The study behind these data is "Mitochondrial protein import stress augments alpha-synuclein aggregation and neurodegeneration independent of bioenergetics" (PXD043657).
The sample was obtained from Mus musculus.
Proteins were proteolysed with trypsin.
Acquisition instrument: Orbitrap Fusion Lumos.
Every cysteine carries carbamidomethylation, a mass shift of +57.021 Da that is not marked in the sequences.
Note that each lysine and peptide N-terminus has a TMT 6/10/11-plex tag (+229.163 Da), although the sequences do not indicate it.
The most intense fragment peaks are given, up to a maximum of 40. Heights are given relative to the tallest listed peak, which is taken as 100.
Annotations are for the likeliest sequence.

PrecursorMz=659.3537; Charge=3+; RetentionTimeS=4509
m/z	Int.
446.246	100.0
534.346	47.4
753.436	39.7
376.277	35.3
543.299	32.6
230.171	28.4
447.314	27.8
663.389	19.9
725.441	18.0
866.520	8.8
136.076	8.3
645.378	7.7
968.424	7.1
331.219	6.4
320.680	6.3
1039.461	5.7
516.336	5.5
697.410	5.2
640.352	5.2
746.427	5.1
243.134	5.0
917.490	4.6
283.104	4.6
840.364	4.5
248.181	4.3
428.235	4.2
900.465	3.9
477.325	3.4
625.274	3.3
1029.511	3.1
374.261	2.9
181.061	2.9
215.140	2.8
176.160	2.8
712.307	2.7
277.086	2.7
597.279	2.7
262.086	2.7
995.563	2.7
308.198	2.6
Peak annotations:
m/z 215.140: internal-IE-CO
m/z 230.171: whole tag
m/z 243.134: internal-IE
m/z 262.086: internal-NM[Oxidation]
m/z 277.086: internal-M[Oxidation]E
m/z 308.198: internal-PPI
m/z 331.219: b1
m/z 376.277: y1
m/z 428.235: b2-H2O
m/z 446.246: b2
m/z 447.314: y2
m/z 516.336: y3-H2O
m/z 534.346: y3
m/z 543.299: b3
m/z 640.352: b4
m/z 645.378: y4-H2O
m/z 663.389: y4
m/z 725.441: a5
m/z 746.427: y5-CH4SO
m/z 753.436: b5
m/z 866.520: b6
m/z 917.490: y7-CH4SO
m/z 995.563: b7
Interpretation: TDPPIIEGNM[Oxidation]ESAK [99%]
Modifications: oxidation on M10; Chemical formula: C79[13C]8H144N18[15N]2O29S; Monoisotopic mass: 1975.0338 Da; Backbone bonds with an ion: 11 of 13; Observed mass: 1975.039 Da; Order not shown by the fragments: G8-M10